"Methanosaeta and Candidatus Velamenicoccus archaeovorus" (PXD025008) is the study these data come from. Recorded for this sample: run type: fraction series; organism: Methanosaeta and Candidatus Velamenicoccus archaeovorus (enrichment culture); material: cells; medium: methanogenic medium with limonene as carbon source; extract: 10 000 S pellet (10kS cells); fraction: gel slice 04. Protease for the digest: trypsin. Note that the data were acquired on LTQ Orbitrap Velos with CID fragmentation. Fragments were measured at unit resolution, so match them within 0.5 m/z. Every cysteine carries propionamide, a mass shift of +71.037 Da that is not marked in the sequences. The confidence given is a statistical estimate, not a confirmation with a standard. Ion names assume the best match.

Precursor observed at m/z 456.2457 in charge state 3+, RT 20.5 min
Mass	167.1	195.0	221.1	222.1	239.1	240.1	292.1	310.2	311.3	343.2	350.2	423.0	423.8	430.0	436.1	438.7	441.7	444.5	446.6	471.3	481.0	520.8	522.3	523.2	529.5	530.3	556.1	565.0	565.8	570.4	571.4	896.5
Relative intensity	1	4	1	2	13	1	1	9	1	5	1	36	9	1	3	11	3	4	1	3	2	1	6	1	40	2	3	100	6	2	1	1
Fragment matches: b2 (239.1) | b3 (310.2) | y3 (343.2) | y7^2+ or y11^3+ (423.0) | y4 (471.3) | b5 (522.3) | b5 13C (523.2) | y9^2+ (529.5) | y10^2+ (565.0) | y5 (570.4) | y5 13C (571.4)
Best candidate: THAPDFQVKPAR, probability 99%
Modifications: none
Molecular formula: C61H95N19O17
Intensity explained: 79%
Cleavages seen: 6 of 11
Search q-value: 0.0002
Observed mass: 1365.715 Da